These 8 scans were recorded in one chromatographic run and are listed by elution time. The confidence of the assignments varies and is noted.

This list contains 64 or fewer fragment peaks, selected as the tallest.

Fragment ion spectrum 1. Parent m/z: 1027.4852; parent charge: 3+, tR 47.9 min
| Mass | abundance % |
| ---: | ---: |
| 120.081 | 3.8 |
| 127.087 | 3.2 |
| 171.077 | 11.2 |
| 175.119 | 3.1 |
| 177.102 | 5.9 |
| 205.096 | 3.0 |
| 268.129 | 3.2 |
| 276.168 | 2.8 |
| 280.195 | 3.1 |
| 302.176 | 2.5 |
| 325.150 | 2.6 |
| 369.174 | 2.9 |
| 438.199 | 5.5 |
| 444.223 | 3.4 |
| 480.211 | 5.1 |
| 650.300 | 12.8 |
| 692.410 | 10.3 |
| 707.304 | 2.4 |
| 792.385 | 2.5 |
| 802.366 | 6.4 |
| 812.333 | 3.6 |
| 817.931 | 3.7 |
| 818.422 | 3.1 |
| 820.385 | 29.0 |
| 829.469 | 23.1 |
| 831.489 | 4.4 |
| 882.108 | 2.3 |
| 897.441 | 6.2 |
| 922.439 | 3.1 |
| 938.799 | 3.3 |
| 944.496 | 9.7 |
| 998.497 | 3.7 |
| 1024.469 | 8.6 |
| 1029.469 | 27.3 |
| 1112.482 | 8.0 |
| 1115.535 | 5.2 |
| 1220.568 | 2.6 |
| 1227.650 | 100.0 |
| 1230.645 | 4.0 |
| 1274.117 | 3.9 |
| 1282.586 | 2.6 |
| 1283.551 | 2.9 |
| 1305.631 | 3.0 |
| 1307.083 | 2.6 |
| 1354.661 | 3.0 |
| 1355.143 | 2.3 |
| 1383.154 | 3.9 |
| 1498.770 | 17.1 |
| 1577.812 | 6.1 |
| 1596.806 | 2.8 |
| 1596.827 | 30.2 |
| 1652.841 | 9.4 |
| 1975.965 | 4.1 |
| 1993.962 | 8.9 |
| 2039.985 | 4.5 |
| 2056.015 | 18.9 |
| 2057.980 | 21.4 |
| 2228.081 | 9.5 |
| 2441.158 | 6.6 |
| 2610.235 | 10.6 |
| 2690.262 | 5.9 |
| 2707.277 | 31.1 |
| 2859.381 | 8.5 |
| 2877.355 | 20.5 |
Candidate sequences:
* GFP[+15.9949]GPPGP[+15.9949]DGLP[+15.9949]GSM[+15.9949]GPP[+15.9949]GTPSVDHGFLVTR: very low
* GFP[+15.9949]GP[+15.9949]PGPDGLP[+15.9949]GSM[+15.9949]GPP[+15.9949]GTPSVDHGFLVTR: very low
Localization is not certain.
Assignments (first sequence): Imm-F 120.081, y1 175.119, a2 177.102, b2 205.096, int P[+15.9949]GP 268.129, y2 276.168, int GPP[+15.9949]G 325.150, int PPGP[+15.9949]D 480.211, y6 692.410, y7 829.469, y8 944.496, b11 1024.469, y11 1227.650, y14 1498.770, y15-H2O 1577.812, y16 1652.841

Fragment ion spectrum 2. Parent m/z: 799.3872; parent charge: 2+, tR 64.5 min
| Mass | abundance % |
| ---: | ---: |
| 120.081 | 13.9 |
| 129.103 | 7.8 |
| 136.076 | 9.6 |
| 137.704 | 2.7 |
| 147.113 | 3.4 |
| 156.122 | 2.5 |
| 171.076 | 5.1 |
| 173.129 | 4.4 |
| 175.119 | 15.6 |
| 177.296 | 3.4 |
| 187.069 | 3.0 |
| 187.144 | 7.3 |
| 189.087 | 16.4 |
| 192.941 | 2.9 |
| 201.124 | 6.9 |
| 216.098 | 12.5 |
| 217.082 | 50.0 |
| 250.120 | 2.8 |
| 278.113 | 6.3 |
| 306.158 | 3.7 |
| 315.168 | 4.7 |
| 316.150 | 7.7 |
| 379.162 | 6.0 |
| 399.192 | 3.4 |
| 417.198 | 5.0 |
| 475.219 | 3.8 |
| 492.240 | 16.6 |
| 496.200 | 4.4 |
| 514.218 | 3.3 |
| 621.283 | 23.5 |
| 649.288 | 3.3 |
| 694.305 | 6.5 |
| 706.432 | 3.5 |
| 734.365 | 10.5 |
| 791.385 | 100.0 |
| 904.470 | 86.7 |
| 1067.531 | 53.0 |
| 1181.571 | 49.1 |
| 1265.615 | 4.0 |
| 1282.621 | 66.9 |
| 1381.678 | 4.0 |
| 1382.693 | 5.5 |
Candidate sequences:
* SQ[+0.9840]VTNYLGIEWMR: high
Assignments: Imm-Y 136.076, int VT-CO 173.129, y1 175.119, a2 189.087, int VT 201.124, int TN 216.098, b2 217.082, int NY-CO 250.120, int NY 278.113, y2 306.158, int VTN 315.168, b3 316.150, int TNY 379.162, b4-H2O 399.192, b4 417.198, y3 492.240, b5-NH3 514.218, y4 621.283, b6 694.305, y5 734.365, y6 791.385, y7 904.470, y8 1067.531, y9 1181.571, y10 1282.621, y11 1381.678, y11 M+1 1382.693

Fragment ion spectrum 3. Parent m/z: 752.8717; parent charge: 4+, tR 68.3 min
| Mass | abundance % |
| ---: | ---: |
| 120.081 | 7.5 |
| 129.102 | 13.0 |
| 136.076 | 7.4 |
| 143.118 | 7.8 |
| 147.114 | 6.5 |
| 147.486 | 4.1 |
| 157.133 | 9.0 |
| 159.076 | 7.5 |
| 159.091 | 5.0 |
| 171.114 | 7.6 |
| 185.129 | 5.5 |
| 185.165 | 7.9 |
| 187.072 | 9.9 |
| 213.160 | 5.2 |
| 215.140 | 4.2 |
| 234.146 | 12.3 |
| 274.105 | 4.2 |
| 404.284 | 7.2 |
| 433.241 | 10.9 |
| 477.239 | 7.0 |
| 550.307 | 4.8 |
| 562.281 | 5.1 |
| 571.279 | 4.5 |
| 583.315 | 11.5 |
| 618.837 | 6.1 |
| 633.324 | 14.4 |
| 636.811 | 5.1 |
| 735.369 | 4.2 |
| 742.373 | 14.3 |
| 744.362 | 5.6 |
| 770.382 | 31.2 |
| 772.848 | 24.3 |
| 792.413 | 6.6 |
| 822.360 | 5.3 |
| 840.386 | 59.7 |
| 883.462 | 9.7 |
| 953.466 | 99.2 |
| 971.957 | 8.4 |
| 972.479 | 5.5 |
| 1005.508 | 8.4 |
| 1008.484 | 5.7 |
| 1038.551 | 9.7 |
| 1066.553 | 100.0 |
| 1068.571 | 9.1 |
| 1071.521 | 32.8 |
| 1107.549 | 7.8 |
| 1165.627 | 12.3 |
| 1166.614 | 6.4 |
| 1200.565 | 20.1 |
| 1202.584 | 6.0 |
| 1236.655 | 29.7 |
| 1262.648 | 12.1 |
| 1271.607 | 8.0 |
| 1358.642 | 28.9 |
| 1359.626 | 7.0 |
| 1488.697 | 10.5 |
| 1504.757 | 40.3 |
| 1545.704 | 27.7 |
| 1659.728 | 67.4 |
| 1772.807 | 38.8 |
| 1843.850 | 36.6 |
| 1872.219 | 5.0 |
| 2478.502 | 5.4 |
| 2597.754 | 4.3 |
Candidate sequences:
* DADLRPGDIIVAIN[+0.9840]GESAEGMLHAEAQSK: high
Assignments: y1-H2O 129.102, int VA-CO 143.118, y1 147.114, int AI-CO 157.133, a2 159.076, int VA 171.114, int AI 185.129, int IV-CO 185.165, b2 187.072, int IV 213.160, y2 234.146, a3 274.105, y4 433.241, b9 2+ 477.239, y5 562.281, b5 571.279, b11 2+ 583.315, b12 2+ 618.837, y6 633.324, y7 770.382, y15 2+ 772.848, b8-H2O 822.360, b8 840.386, y8 883.462, b9 953.466, y19 2+ 971.957, b10 1066.553, y10 1071.521, b11 1165.627, y11 1200.565, b12 1236.655, y12 1271.607, y13 1358.642, b15-NH3 1504.757, y16 1659.728, y17 1772.807, y18 1843.850

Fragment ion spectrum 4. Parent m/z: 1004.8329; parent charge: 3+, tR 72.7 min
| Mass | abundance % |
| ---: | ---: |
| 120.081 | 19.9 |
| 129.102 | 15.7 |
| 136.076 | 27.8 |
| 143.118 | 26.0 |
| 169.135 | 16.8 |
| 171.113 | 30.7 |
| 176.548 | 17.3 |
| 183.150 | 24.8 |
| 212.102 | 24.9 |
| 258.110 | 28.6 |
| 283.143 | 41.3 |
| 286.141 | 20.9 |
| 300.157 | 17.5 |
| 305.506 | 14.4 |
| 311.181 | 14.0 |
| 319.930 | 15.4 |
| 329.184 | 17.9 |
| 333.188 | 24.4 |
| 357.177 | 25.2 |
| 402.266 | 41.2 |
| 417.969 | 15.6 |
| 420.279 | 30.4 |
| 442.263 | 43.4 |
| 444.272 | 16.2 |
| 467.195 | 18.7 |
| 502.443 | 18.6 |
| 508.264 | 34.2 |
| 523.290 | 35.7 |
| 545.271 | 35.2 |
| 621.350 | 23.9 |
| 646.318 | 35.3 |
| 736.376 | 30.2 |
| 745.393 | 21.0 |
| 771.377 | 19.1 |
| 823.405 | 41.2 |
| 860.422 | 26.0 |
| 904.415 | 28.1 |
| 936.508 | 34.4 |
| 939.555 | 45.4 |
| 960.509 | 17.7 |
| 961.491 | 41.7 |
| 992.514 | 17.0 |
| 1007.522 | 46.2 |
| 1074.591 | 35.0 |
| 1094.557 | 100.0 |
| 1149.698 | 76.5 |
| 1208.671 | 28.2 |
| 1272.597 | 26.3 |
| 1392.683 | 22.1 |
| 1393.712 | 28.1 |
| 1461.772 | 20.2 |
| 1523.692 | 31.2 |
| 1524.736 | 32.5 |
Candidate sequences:
* VADALTNAVAHVDDMPNALSALSDLHAH[+15.9949]K: very low
* VADALTNAVAHVDDMPNALSALSDLH[+15.9949]AHK: very low
Localization is not certain.
Assignments (first sequence): y1-H2O 129.102, a2 143.118, b2 171.113, int ADA 258.110, y2-NH3 283.143, b3 286.141, int DAL 300.157, y5 2+ 311.181, a4 329.184, b4 357.177, y4 508.264, y5 621.350, y6 736.376, y14 2+ 745.393, y7 823.405, y8 936.508, y9 1007.522, y10 1094.557, b14 1392.683

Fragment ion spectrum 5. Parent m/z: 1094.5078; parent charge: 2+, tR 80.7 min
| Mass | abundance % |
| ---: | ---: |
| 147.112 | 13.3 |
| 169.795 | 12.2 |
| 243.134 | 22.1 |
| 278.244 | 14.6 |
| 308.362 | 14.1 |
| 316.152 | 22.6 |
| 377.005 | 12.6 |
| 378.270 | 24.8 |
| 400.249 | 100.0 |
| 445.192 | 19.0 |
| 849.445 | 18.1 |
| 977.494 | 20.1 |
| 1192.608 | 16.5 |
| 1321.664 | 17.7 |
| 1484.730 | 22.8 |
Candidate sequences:
* SDLEMQYETLQ[+0.9840]EELM[+15.9949]ALK: medium
Assignments: y1 147.112, b3 316.152, b4 445.192, y7 849.445, y10 1192.608, y11 1321.664, y12 1484.730

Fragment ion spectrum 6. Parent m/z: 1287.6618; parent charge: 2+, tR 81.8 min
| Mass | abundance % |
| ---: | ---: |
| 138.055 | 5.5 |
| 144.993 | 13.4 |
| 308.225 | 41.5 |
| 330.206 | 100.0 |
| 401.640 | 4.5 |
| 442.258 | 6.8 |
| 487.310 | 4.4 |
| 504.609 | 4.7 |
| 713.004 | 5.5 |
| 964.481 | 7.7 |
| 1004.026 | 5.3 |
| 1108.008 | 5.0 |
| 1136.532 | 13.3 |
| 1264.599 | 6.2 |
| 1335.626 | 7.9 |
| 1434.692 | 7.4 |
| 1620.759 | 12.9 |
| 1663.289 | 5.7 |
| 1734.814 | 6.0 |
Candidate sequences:
* AVSSAIAQLLGEVAQGN[+0.9840]ENYAGIAAR: low
Assignments: y9 964.481, y11 1136.532, y12 1264.599, y13 1335.626, y14 1434.692, y16 1620.759

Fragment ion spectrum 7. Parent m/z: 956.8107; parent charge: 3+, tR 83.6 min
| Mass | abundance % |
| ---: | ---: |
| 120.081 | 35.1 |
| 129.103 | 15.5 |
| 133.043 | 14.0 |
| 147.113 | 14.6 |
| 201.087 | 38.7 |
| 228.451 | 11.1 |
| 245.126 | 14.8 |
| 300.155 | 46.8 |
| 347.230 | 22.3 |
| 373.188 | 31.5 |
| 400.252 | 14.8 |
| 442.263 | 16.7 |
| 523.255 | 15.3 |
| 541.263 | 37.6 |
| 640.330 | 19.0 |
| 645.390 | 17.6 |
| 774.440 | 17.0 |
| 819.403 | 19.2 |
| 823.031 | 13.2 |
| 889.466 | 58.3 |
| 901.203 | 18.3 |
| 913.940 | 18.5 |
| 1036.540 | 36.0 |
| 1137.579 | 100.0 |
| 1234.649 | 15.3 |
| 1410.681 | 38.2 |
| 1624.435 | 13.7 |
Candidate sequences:
* EAVFPFQPGSVAEVC[+57.0215]ITFDQ[+0.9840]ANLTVK: medium
* EAVFPFQPGSVAEVC[+57.0215]ITFDQAN[+0.9840]LTVK: very low
Localization is not certain.
Assignments (first sequence): Imm-F 120.081, y1-H2O 129.103, Imm-C(cam) 133.043, y1 147.113, b2 201.087, b3 300.155, y3 347.230, int PFQ 373.188, int PGSVAE 541.263, y6 645.390, y7 774.440, b7 819.403, y8 889.466, y9 1036.540, y10 1137.579, y12 1410.681

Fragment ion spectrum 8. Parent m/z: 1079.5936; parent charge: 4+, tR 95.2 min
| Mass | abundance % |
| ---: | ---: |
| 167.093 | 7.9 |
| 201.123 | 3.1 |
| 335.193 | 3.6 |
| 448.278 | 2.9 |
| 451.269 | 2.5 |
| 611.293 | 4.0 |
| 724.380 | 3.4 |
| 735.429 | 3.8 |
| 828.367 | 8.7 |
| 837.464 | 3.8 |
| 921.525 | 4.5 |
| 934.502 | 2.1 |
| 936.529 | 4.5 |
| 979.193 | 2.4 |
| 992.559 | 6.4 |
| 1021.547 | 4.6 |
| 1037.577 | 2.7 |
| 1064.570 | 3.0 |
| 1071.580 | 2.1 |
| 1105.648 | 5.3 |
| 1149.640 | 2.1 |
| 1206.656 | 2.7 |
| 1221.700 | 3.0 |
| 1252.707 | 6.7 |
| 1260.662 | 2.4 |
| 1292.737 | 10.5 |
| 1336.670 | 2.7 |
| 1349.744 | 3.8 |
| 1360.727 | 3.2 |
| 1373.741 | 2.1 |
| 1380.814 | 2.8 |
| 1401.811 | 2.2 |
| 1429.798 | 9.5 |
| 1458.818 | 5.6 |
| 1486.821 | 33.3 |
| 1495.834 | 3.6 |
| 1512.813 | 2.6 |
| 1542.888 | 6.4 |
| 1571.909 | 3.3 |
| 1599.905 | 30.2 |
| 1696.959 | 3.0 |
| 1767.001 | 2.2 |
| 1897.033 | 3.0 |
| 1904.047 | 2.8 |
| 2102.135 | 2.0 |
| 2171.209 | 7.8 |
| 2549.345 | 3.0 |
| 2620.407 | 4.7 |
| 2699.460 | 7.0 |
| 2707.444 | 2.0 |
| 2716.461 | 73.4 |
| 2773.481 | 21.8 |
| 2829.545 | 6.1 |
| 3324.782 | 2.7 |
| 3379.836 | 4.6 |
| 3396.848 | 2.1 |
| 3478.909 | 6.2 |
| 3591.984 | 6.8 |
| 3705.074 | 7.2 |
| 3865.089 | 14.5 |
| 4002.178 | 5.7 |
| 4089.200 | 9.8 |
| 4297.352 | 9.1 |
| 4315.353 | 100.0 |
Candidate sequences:
* LLSHC[+57.0215]LLVTLAAH[+57.0215]LPAEFTPAVHASLDKFLASVSTVLTSK: fairly high
Assignments: int LS 201.123, y3 335.193, y4 448.278, b4 451.269, b5 611.293, b6 724.380, y7 735.429, b7 837.464, y9 921.525, b8 936.529, b27 3+ 979.193, y10 992.559, b9 1037.577, y11 1105.648, b22 2+ 1206.656, b11 1221.700, y12 1252.707, b12 1292.737, y26-H2O 2+ 1349.744, y13 1380.814, a13 1458.818, b13 1486.821, y14 1495.834, a14 1571.909, b14 1599.905, b15 1696.959, y17 1767.001, b17 1897.033, y18 1904.047, y21 2171.209, b23 2549.345, b24 2620.407, y26-NH3 2699.460, b25 2707.444, y26 2716.461, y27 2829.545, y32 3379.836, y33 3478.909, y34 3591.984, y35 3705.074, y36 3865.089, y37 4002.178, y38 4089.200, parent 4315.353

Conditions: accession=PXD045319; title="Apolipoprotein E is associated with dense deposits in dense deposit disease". Derived from Homo sapiens. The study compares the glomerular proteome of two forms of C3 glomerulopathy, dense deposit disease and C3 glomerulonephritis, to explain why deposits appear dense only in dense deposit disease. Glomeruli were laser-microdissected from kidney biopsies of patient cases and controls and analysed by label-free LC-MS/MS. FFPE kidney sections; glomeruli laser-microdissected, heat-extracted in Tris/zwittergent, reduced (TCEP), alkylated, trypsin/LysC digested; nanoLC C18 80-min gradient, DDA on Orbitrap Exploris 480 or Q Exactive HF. Sample details: material: laser-microdissected glomeruli (FFPE kidney biopsy). Proteins were digested with trypsin.